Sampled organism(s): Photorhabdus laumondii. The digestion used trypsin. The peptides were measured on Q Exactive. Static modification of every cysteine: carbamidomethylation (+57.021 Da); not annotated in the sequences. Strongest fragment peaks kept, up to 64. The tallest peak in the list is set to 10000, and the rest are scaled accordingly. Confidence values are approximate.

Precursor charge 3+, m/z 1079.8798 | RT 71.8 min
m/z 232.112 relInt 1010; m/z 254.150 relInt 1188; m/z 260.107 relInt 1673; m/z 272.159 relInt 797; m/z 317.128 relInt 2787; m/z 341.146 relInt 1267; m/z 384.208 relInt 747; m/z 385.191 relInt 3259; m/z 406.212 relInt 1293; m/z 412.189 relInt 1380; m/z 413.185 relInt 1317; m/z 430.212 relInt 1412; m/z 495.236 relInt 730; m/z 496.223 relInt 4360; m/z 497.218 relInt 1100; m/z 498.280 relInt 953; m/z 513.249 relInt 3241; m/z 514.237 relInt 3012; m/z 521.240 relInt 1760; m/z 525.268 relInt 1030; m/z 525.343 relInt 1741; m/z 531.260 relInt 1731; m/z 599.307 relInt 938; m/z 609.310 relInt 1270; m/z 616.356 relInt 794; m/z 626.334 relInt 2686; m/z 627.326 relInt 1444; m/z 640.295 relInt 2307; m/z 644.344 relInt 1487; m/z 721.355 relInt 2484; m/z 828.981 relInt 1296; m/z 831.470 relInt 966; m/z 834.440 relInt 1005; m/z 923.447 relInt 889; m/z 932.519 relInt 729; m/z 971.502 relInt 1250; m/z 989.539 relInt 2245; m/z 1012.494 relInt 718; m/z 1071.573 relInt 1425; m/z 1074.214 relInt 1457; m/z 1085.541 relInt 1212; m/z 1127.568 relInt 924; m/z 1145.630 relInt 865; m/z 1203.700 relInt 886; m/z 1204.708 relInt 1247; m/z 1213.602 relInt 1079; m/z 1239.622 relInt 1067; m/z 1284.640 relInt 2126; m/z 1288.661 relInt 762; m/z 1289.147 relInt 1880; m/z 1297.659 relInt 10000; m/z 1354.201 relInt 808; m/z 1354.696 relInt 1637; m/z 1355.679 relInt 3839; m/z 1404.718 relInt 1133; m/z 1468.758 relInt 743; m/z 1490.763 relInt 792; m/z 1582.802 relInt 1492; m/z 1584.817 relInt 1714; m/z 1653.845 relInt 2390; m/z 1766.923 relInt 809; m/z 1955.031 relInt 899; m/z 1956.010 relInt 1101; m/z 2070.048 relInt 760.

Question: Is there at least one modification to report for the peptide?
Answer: No, none.

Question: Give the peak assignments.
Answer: 406.212 (y(3) +QMK); 521.240 (y(4) +D); 721.355 (y(6) +TV); 834.440 (y(7) +I); 971.502 (y(8) +H); 1085.541 (y(9) +N); 1213.602 (y(10) +Q); 1284.640 (y(11) +A); 1355.679 (y(12) +A); 1468.758 (y(13) +I); 1582.802 (y(14) +N); 1653.845 (y(15) +A); 1766.923 (y(16) +I); 2070.048 (y(19) +DST); 1297.659 (y(24)^2); 1354.201 (y(25)^2 +I); 1404.718 (y(26)^2 +T); 260.107 (b(2) +QM); 317.128 (b(3) +G); 430.212 (b(4) +I); 531.260 (b(5) +T); 644.344 (b(6) +I); 1289.147 (y(24)-17^2); 413.185 (b(4)-17); 513.249 (b(5)-18); 514.237 (b(5)-17); 626.334 (b(6)-18); 232.112 (a(2)); 616.356 (a(6)); 1074.214 (prec-17^3); 254.150 (int(GIT-18)); 272.159 (int(GIT)); 341.146 (int(PDQ)); 412.189 (int(PDQA)); 525.268 (int(PDQAL)); 640.295 (int(PDQALD)); 627.326 (b(6)-18+i); 1354.696 (y(25)^2+i)

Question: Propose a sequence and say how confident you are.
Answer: QMGITIPDQALDSTIANIAAQNHITVDQMK
Est. probability: 99%
Another precursor seems to contribute: TTGPEIWEDTDGEVDVFVTGVGTGGTLTGVAR, 3+, precursor 1079.52. Ions: 599.307 (b(6)); 831.470 (y(9)); 932.519 (y(10)); 989.539 (y(11)); 1145.630 (y(13))